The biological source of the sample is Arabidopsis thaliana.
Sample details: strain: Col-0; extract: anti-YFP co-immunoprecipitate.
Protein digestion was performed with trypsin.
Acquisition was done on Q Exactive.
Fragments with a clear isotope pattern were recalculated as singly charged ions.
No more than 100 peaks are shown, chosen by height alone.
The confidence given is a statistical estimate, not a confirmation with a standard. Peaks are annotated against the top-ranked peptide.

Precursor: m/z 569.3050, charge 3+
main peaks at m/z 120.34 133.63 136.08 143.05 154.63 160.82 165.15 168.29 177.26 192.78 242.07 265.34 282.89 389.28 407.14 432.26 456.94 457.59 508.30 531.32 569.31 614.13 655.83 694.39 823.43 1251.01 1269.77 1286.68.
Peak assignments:
- y4, 432.26
- y5, 531.32
- y6, 694.39
- y7, 823.43
- imm Y, 136.08
Best hit: LDDAIEILEYVVGTR (confidence 90%)
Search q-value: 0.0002